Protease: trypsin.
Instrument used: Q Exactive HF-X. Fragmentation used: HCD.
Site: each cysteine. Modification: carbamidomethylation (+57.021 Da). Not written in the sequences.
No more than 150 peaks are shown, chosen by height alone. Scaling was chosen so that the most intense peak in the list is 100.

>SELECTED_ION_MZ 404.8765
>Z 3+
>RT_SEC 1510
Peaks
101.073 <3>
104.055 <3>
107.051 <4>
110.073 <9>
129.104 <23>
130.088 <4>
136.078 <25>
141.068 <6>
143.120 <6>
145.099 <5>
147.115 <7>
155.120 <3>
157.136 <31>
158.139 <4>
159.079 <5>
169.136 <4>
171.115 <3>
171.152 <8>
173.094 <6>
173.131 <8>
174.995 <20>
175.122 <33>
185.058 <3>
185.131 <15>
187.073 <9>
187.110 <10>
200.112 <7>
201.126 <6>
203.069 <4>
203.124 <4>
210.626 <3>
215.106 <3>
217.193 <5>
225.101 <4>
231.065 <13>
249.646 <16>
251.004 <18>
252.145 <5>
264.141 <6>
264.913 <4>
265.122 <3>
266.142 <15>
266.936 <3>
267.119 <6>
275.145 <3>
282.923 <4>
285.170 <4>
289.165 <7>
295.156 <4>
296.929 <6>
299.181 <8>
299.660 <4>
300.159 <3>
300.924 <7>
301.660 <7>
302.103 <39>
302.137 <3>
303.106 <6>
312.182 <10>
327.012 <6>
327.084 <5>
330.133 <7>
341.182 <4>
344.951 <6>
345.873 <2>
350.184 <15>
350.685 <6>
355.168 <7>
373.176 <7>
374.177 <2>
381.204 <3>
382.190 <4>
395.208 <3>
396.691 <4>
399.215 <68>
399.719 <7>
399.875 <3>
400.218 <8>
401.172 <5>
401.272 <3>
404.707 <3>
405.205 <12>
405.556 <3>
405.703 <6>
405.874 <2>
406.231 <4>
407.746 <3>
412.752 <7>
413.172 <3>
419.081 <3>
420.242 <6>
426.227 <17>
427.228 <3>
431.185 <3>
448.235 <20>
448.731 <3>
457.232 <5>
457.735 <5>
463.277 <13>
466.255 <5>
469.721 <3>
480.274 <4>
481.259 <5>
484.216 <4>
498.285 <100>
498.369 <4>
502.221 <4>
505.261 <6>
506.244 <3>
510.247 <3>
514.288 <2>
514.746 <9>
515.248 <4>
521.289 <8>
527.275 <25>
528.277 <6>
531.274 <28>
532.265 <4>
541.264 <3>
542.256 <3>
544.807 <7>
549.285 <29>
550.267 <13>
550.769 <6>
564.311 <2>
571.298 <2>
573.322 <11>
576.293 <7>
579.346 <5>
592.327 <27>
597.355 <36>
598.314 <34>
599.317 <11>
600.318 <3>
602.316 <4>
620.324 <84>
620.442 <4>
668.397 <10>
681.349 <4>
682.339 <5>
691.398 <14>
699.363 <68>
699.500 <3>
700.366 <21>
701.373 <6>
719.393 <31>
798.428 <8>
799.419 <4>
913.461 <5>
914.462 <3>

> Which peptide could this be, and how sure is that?
IADDVTATHNR (0.99)

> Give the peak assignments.
699.363 -> y6, 302.103 -> int. ADD, 598.314 -> y5, 175.122 -> y1, 157.136 -> a2, 527.275 -> y4, 700.366 -> y6 isotope, 426.227 -> y3, 350.184 -> y6²⁺, 185.131 -> b2, 550.267 -> y10²⁺, 599.317 -> y5 isotope, 514.746 -> y9²⁺, 110.073 -> Imm-H, 798.428 -> y7, 289.165 -> y2, 330.133 -> int. DDV, 528.277 -> y4 isotope, 350.685 -> y6²⁺ isotope, 550.769 -> y10²⁺ isotope, 264.141 -> y4²⁺, 303.106 -> int. ADD isotope, 701.373 -> y6 2nd isotope, 457.232 -> y8²⁺, 913.461 -> y8, 457.735 -> y8²⁺ isotope, 401.172 -> int. ADDV, 682.339 -> y6-NH3, 681.349 -> y6-H2O, 158.139 -> a2 isotope, 299.660 -> y5²⁺, 341.182 -> y6-H2O²⁺, 515.248 -> y9²⁺ isotope, 431.185 -> int. DDVT, 914.462 -> y8 isotope, 600.318 -> y5 2nd isotope, 510.247 -> y4-NH3, 427.228 -> y3 isotope, 541.264 -> y10-H2O²⁺, 300.159 -> y5²⁺ isotope

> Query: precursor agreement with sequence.
The m/z calculates to 404.8704, so the error is +15.0 ppm.

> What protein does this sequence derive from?
Hydrolase (CKN69_06860, A0A7Z8CYS2, Carnobacterium divergens), residues 257 to 267.

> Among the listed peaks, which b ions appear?
b2.